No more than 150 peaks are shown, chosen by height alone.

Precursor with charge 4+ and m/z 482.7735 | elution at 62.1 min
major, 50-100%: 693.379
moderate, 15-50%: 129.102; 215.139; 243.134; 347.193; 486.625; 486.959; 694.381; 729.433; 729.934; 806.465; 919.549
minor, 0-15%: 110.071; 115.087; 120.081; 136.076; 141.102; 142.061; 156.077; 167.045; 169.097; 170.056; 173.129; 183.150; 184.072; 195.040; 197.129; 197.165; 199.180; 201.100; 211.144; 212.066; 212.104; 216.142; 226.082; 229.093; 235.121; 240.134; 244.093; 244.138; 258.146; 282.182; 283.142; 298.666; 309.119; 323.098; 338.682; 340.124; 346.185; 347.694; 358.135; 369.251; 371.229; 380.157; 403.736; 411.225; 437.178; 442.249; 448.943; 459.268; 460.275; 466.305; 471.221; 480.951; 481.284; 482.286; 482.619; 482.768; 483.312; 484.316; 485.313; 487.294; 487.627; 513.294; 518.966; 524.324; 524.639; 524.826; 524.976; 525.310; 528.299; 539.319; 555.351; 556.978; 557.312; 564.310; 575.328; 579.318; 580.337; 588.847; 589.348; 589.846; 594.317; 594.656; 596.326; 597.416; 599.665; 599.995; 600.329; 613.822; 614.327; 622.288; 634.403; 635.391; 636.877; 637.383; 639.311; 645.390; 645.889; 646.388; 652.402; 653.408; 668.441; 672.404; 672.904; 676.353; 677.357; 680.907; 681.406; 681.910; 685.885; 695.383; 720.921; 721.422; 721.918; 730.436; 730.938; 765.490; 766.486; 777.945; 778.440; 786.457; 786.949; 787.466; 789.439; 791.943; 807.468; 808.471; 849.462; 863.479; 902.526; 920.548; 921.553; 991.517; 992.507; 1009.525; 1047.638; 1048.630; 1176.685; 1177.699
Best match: LENNPALEKLLPHIRGN, probability 99%
PTMs: none | Molecular formula: C85H142N26O25 | Calculated monoisotopic mass: 1927.0639 Da | Precursor error: +0.5 ppm | Explained intensity: 78% | Bonds covered: 14 of 16 | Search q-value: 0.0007 | From protein: Large ribosomal subunit protein uL10 (RPLP0, P05388) | Position in protein: 69-85 | Organism: Homo sapiens | Order taken from the database: L1-E2, G16-N17
Marked peaks: 110.071 imm H, 141.102 internal PA-CO, 169.097 internal PA, 183.150 internal LP-CO, 201.100 internal NN-CO, 211.144 internal LP, 212.104 internal NP, 215.139 a2, 216.142 a2 13C, 226.082 internal EN-H2O, 229.093 internal NN, 235.121 internal PH, 240.134 internal EK-H2O, 243.134 b2, 244.093 internal EN, 244.138 b2 13C, 258.146 internal EK, 282.182 internal PAL, 283.142 internal NPA, 298.666 y5 2+, 338.682 y6-NH3 2+, 340.124 internal ENN-H2O, 346.185 y3, 347.193 y6 2+, 347.694 y6 2+ 13C, 358.135 internal ENN, 371.229 internal LEK, 403.736 y7 2+, 411.225 internal PALE, 459.268 y4, 460.275 y4 13C, 471.221 b4, 484.316 internal LEKL, 486.625 y13 3+, 486.959 y13 3+ 13C, 487.294 y13 3+ 13C2, 487.627 y13 3+ 13C3, 524.324 y9 2+, 524.639 y14 3+, 524.826 y9 2+ 13C, 524.976 y14 3+ 13C, 525.310 y14 3+ 13C2, 528.299 b14 3+, 539.319 internal PALEK, 580.337 b15 3+, 588.847 y10 2+, 589.348 y10 2+ 13C, 589.846 y10 2+ 13C2, 596.326 y5, 622.288 b6-NH3, 636.877 y11-NH3 2+, 637.383 y11-NH3 2+ 13C, 639.311 b6, 645.390 y11 2+, 645.889 y11 2+ 13C, 646.388 y11 2+ 13C2, 652.402 internal PALEKL, 653.408 internal PALEKL 13C, 676.353 y6-NH3, 677.357 y6-NH3 13C, 680.907 y12 2+, 681.406 y12 2+ 13C, 681.910 y12 2+ 13C2, 693.379 y6, 694.381 y6 13C, 695.383 y6 13C2, 720.921 y13-NH3 2+, 721.422 y13-NH3 2+ 13C, 721.918 y13-NH3 2+ 13C2, 729.433 y13 2+, 729.934 y13 2+ 13C, 730.436 y13 2+ 13C2, 730.938 y13 2+ 13C3, 777.945 y14-NH3 2+, 778.440 y14-NH3 2+ 13C, 786.457 y14 2+, 789.439 y7-NH3, 806.465 y7, 807.468 y7 13C, 808.471 y7 13C2, 902.526 y8-NH3, 919.549 y8, 920.548 y8 13C, 921.553 y8 13C2, 991.517 b9-H2O, 992.507 b9-NH3, 1009.525 b9, 1047.638 y9, 1176.685 y10

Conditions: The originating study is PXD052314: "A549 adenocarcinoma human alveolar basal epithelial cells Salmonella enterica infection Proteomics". Organisms in this study: Escherichia coli and Homo sapiens. A549 cells infected with Salmonella enterica; MAPP proteasome-peptide isolation, proteasome pull-down and whole-cell extract; trypsin digestion for shotgun; label-free LC-MS/MS on Orbitrap Exploris 480. Proteolytic digestion was not part of the sample preparation. The peptide ions were fragmented by HCD; the mass spectrometer was Orbitrap Exploris 480.